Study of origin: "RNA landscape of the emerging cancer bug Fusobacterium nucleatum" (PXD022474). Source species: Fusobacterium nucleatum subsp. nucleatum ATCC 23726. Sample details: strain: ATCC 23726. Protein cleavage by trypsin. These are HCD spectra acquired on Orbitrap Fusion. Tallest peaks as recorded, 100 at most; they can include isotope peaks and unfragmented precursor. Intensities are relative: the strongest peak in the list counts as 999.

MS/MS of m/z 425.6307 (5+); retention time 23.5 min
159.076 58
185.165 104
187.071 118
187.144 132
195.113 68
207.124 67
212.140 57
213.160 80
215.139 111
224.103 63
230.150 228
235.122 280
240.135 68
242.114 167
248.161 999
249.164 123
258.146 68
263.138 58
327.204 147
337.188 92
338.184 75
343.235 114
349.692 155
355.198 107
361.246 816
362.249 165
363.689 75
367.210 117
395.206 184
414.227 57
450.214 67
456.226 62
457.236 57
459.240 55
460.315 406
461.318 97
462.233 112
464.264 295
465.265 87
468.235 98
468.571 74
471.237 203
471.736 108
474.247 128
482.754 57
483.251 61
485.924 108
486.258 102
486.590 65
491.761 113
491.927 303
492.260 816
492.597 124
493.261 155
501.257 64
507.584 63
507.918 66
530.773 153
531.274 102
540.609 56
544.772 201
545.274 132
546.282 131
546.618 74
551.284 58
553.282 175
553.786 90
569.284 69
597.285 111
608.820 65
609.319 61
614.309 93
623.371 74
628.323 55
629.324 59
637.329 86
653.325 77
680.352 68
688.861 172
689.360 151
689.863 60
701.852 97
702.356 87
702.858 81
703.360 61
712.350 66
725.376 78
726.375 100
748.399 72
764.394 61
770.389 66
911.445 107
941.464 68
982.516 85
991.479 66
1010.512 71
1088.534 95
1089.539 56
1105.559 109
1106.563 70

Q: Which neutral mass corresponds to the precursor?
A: That works out to 2123.117 Da: (m/z − 1.00728) × 5.

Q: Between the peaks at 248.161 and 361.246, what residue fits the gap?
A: Observed difference: 113.085. Matching residue: leucine or isoleucine (L/I). Residue mass: 113.084.

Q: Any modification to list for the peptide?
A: Modifications to report: none.

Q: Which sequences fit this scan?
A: PGSIHPHTNFKGEVYVLTK
Certainty: firm, 99%

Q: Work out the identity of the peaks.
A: y2 248.161, b5 492.260, y3 361.246, y4 460.315, a5 464.264, int HP 235.122, y2-H2O 230.150, b9 2+ 471.237, b10 2+ 544.772, int GSIH 395.206, b3 242.114, y3 13C 362.249, b5 13C 493.261, a4 327.204, b10 2+ 13C 545.274, int LT-CO 187.144, b5-H2O 474.247, y2 13C 249.164, int GE 187.071, y3-H2O 343.235, b9-H2O 2+ 462.233, int LT 215.139, int PHTNF 597.285, b9 2+ 13C 471.736, b4 355.198, int VL-CO 185.165, b7 726.375, b13 3+ 468.235, b13 2+ 701.852, y4 13C 461.318, b10 1088.534, b4-H2O 337.188, b13 2+ 13C 702.356, a5 13C 465.265, b12 2+ 637.329, b13 2+ 13C2 702.858, int VL 213.160, int PHTNFK 725.376, int SIH 338.184, b7 2+ 363.689, b13 3+ 13C 468.571, y5 623.371, int GSI-H2O 240.135, int GSI 258.146, b9 941.464, int PHTN 450.214, int HP-CO 207.124, b11 2+ 608.820, b14 3+ 501.257, b3-H2O 224.103, b13 2+ 13C3 703.360, b11 2+ 13C 609.319, int GE-CO 159.076, int VY 263.138, b10 13C 1089.539, b12-H2O 2+ 628.323

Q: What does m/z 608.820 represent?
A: m/z 608.820 is labelled b11 2+, which refers to the first 11 residues (PGSIHPHTNFK), charge 2+.

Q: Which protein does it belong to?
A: Elongation factor Tu (tuf, Q8R603), residues 296 to 314.

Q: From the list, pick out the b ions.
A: b3, b4, b5, b7, b9, b10, b11, b12, b13 and b14.